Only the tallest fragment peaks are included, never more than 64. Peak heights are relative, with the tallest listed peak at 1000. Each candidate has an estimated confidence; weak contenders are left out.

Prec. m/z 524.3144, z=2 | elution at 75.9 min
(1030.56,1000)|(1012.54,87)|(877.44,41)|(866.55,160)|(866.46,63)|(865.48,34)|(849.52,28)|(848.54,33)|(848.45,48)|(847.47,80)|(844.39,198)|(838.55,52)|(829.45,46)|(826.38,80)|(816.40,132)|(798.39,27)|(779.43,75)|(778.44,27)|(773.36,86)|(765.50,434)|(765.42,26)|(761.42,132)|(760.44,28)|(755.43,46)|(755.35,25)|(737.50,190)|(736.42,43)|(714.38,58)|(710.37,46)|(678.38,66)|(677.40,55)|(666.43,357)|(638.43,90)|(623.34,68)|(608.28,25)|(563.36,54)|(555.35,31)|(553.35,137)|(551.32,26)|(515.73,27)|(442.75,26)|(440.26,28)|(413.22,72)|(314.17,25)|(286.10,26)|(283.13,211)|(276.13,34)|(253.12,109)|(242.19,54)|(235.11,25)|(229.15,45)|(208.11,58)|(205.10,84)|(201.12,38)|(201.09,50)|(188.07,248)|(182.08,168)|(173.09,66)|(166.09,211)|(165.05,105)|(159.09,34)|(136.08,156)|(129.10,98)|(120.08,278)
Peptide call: RPSVLIVTY (prob. 99%)
Elemental formula: C49H82N12O13; Calculated mass: 1046.6124 Da; Share of listed intensity explained: 31%; Taxon: Homo sapiens; Observed mass: 1046.614 Da; Stretches of unproven order: R1-V4
Peaks accounted for: Imm-Y 136.08; y1+ 182.08; y2+ 283.13; b4+ 440.26; b5+ 553.35; a6+ 638.43; b6+ 666.43; a7+ 737.50; b7+ 765.50; a8+ 838.55; b8-H2O+ 848.54; b8-NH3+ 849.52; b8+ 866.55
Probably mixed in: AELLAKELY [z=2] - b2+ 201.09; b3+ 314.17; y5+ 623.34; y6+ 736.42; b7+ 755.43

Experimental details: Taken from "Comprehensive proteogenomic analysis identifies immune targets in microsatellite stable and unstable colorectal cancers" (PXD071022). The sample derives from Homo sapiens. Experimental condition: material: primary tumor tissue (sigmoid colon); clinical group: colon adenocarcinoma; extract: HLA class I peptides (W6/32 immunoprecipitation). The workflow contained no protease digestion step. The experiment used Orbitrap Ascend as its mass spectrometer.